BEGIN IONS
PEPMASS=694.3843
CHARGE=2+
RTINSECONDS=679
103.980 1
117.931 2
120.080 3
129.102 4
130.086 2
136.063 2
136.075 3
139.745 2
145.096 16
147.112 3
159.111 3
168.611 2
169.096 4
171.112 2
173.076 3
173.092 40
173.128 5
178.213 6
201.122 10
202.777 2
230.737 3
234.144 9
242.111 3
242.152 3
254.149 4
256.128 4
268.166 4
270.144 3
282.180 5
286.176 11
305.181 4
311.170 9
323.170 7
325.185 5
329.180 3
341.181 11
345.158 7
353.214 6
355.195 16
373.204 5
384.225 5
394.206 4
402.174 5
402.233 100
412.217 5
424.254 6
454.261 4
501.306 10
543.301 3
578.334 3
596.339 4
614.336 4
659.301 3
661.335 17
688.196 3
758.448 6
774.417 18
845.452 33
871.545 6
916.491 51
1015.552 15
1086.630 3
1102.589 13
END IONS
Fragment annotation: 147.11 [y_1 +K], 234.14 [y_2 +S], 305.18 [y_3 +A], 402.23 [y_4 +P], 501.31 [y_5 +V], 661.34 [y_6 +C[Carbamidomethyl]], 774.42 [y_7 +L], 845.45 [y_8 +A], 916.49 [y_9 +A], 1015.55 [y_10 +V], 1102.59 [y_11 +S], 173.09 [b_2 +TA], 286.18 [b_3 +L], 373.20 [b_4 +S], 129.10 [y_1-H2O], 130.09 [y_1-NH3], 384.23 [y_4-H2O], 268.17 [b_3-H2O], 355.20 [b_4-H2O], 454.26 [b_5-H2O], 596.34 [b_7-H2O], 145.10 [a_2], 169.10 [int. PA], 171.11 [int. VA], 173.13 [int. LS-CO], 201.12 [int. LS], 256.13 [int. PAS], 329.18 [int. SVAA], 345.16 [int. ALC[Carbamidomethyl]]
Rank 1: TALSVAALC[Carbamidomethyl]VPASK (near certain, 99%)
PTMs: carbamidomethylation on C9 | Formula: C60H106N16O19S | Monoisotopic mass: 1386.7541 Da | Share of listed intensity explained: 75% | Bond coverage: 12 of 13 | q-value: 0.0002

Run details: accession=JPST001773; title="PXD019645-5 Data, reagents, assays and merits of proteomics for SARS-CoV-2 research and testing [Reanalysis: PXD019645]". Digest: trypsin. Data acquired on Orbitrap Fusion Lumos.